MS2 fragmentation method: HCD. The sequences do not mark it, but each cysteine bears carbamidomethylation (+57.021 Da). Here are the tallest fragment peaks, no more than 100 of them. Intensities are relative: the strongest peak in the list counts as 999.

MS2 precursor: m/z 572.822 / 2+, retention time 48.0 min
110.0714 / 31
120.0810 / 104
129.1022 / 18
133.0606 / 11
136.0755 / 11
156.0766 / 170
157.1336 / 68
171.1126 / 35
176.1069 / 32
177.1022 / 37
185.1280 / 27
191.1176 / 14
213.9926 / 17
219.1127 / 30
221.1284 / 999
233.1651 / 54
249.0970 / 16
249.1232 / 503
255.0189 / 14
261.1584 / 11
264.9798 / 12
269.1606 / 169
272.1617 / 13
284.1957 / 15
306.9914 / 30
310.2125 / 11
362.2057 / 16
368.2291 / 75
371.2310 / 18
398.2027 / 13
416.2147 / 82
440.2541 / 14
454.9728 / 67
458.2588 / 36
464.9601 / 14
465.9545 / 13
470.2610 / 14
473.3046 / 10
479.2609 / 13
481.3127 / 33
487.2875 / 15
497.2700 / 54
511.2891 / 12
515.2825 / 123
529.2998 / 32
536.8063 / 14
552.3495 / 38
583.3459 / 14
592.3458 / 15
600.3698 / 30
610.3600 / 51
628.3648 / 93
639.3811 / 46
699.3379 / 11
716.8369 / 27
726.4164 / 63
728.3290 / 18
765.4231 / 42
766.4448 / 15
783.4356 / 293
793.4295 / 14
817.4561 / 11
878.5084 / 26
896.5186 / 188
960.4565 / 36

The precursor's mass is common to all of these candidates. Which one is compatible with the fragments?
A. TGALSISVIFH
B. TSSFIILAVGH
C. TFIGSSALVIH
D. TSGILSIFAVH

TFIGSSALVIH (C).

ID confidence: almost certain, 99%
Peak assignments:
221.1284  a2
249.1232  b2
783.4356  y8
896.5186  y9
156.0766  y1
269.1606  y2
120.0810  Imm-F
368.2291  y3
157.1336  internal AL-CO
726.4164  y7
233.1651  internal FI-CO
639.3811  y6
765.4231  y8-H2O
552.3495  y5
171.1126  internal IG
481.3127  y4
110.0714  Imm-H
185.1280  internal AL
878.5084  y9-H2O
371.2310  internal SALV
362.2057  b3
284.1957  internal ALV
272.1617  internal SAL
261.1584  internal FI